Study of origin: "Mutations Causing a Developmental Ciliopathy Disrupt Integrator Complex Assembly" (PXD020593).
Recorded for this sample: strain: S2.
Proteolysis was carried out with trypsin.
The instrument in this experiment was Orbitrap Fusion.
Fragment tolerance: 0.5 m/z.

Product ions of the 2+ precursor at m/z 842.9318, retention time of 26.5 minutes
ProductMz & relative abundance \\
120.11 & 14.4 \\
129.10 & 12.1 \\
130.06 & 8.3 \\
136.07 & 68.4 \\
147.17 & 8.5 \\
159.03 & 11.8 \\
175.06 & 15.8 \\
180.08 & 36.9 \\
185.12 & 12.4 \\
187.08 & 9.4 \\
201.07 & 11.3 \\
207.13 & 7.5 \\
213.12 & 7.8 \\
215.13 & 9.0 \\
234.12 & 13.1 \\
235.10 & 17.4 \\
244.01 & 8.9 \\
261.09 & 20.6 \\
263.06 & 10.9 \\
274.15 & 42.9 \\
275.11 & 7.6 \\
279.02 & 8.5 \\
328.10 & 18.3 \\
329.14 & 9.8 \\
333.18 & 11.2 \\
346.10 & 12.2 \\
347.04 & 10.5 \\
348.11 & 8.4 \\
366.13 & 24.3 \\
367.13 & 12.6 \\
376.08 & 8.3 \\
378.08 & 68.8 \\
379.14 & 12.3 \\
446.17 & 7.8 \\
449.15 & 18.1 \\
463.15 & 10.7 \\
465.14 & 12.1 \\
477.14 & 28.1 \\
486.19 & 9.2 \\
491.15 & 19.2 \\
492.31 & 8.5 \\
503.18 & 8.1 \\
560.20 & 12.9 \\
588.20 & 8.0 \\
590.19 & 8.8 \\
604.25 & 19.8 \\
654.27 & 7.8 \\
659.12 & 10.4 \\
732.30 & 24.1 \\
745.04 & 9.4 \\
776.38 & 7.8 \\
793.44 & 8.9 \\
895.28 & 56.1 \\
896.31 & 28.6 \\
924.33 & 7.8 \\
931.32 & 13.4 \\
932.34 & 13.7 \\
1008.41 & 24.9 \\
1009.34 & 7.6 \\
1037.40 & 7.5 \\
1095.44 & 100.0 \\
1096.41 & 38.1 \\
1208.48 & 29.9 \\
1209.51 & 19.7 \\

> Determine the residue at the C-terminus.
R = arginine.

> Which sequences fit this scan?
VDYVISLYQTNDVR
Estimated probability: 99%
Other contenders: -

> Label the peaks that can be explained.
* 136.07 = Y immonium
* 175.06 = y(1)
* 187.08 = a(2)
* 215.13 = b(2)
* 274.15 = y(2)
* 378.08 = b(3)
* 379.14 = b(3) M+1
* 449.15 = a(4)
* 477.14 = b(4)
* 486.19 = y(4)-17
* 503.18 = y(4)
* 590.19 = b(5)
* 604.25 = y(5)
* 654.27 = y(11)^2+
* 732.30 = y(6)
* 793.44 = y(13)^2+
* 895.28 = y(7)
* 896.31 = y(7) M+1
* 1008.41 = y(8)
* 1009.34 = y(8) M+1
* 1095.44 = y(9)
* 1096.41 = y(9) M+1
* 1208.48 = y(10)
* 1209.51 = y(10) M+1

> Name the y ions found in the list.
y1, y2, y4, y5, y6, y7, y8, y9, y10, y11 and y13.

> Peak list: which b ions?
b2, b3, b4 and b5.

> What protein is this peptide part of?
Retrovirus-related Gag polyprotein from transposon 297 (gag, P20828, Drosophila melanogaster), residues 40 to 53.